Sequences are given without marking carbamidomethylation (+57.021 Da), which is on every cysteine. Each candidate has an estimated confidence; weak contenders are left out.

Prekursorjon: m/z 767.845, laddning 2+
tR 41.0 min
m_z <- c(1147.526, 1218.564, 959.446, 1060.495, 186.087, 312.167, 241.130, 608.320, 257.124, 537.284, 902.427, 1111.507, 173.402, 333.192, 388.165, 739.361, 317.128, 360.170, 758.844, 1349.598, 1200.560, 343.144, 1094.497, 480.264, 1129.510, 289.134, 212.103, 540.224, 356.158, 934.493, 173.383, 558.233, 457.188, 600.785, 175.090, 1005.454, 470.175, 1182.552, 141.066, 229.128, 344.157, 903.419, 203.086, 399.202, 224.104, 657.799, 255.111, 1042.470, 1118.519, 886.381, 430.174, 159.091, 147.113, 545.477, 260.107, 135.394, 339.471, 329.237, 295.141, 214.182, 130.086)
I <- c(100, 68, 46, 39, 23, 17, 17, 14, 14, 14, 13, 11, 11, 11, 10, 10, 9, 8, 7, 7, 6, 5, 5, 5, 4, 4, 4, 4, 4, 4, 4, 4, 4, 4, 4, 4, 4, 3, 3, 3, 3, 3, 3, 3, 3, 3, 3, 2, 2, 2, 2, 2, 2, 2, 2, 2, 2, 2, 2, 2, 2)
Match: GGAMASTGYMAGFWK - 99%
PTMs: none | Chemical formula: C69H99N17O19S2 | Monoisotopic mass: 1533.6745 Da | Backbone bonds with an ion: 12 of 14 | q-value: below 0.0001 | Protein: Uncharacterized protein (FEAC_24950, A0A0D8FU75) | Residues: 209-223 | Measured neutral mass: 1533.675 Da | Termini: one end was not made by the enzyme | Order not fixed by the main ion series: G1-A3
Annotated peaks: 147.11: y1; 333.19: y2; 480.26: y3; 537.28: y4; 608.32: y5; 739.36: y6; 902.43: y7; 959.45: y8; 1060.50: y9; 1147.53: y10; 1218.56: y11; 1349.60: y12; 186.09: b3; 317.13: b4; 388.17: b5; 130.09: y1-NH3; 1129.51: y10-H2O; 1200.56: y11-H2O; 600.79: y11-H2O^2; 457.19: b6-H2O; 558.23: b7-H2O; 289.13: a4; 360.17: a5; 758.84: prec-H2O^2; 175.09: int. AM-CO; 203.09: int. AM; 260.11: int. GAM; 159.09: imm(W)

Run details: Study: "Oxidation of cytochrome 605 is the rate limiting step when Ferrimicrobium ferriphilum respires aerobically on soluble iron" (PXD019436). The sample was sourced from Ferrimicrobium acidiphilum DSM 19497. Conditions of this sample: run type: fraction series; strain: DSM 19497; material: cells; fraction: basic reverse phase fraction 02. Cleaved with trypsin. Fragmentation was carried out by HCD, with Orbitrap Fusion as the instrument.